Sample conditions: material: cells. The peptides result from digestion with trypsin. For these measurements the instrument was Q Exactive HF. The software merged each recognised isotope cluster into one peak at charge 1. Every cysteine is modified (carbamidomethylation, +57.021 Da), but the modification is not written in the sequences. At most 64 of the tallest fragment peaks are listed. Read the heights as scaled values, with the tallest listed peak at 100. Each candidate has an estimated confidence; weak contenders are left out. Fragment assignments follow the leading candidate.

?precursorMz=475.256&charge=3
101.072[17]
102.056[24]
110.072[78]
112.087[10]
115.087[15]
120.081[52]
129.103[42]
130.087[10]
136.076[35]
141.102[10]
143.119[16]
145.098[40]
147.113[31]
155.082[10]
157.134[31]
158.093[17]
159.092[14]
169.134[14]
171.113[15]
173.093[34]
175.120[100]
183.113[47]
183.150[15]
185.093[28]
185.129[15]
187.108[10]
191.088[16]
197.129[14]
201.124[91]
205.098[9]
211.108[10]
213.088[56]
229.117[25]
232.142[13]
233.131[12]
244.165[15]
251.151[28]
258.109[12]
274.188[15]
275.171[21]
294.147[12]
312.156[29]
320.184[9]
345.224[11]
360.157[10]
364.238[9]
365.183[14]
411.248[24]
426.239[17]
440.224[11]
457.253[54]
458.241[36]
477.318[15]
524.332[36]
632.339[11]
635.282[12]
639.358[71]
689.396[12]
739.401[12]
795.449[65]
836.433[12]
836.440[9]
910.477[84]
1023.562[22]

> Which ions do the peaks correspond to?
175.120 y1, 201.124 a2, 910.477 y8, 110.072 imm. H, 639.358 y5, 795.449 y7, 145.098 internal TA-CO, 524.332 y4, 173.093 internal TA, 157.134 internal AL-CO, 312.156 b3-H2O, 251.151 internal LH, 229.117 b2, 411.248 y3, 102.056 a1, 1023.562 y9, 158.093 y1-NH3, 274.188 y2, 185.129 internal AL, 211.108 b2-H2O, 112.087 imm. R-NH3, 155.082 internal TA-H2O, 320.184 y5++

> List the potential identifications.
#1 EVTALDGVDLHVR - near certain

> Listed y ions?
y1, y2, y3, y4, y5, y7, y8 and y9.